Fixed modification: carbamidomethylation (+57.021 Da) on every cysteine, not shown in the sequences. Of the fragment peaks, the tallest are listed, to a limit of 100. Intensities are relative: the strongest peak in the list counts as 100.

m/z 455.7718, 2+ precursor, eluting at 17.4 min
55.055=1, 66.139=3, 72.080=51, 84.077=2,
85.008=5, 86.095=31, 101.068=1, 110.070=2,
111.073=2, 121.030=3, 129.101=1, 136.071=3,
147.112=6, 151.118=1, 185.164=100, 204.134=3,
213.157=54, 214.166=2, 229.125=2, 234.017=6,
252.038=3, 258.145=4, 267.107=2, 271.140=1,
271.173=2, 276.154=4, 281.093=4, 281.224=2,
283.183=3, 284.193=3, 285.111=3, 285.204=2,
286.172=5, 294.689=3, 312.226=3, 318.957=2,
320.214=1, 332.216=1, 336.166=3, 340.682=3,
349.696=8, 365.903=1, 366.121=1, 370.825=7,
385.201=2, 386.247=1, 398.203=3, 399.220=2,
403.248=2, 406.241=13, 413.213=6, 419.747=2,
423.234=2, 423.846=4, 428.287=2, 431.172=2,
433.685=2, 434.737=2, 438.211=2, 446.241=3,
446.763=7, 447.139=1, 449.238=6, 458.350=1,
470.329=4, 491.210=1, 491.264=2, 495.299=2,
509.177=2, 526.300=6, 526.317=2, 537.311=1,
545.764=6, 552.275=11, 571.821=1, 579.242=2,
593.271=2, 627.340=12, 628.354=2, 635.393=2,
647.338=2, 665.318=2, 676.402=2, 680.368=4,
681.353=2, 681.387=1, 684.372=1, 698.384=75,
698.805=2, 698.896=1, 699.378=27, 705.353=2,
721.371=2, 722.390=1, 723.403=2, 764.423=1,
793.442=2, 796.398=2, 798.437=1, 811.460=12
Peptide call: VLATLHEK - confident
PTMs: none
Backbone bonds with an ion: 7 of 7
Protein: glutathione transferase (L484_009075, W9QWQ9)
Protein positions: 18-25
Observed mass: 909.529 Da
Residues whose order the peaks leave open: none
Assignments:
- 147.112: y1
- 276.154: y2
- 413.213: y3
- 526.300: y4
- 627.340: y5
- 698.384: y6
- 349.696: y6++
- 811.460: y7
- 406.241: y7++
- 213.157: b2
- 284.193: b3
- 635.393: b6
- 764.423: b7
- 129.101: y1-H2O
- 258.145: y2-H2O
- 680.368: y6-H2O
- 681.353: y6-NH3
- 793.442: y7-H2O
- 185.164: a2
- 446.763: prec-H2O++
- 267.107: int(HE)
- 423.234: int(ATLH)
- 72.080: V immonium
- 86.095: L/I immonium
- 110.070: H immonium

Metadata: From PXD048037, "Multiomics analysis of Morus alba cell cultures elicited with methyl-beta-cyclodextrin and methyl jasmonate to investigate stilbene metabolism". Taxon: Morus alba. Conditions of this sample: material: suspension culture cells; extract: total protein, phenol extraction, tryptic digest. Digestion: trypsin. MS2 spectra: CID, acquired on 6550 iFunnel Q-TOF LC/MS.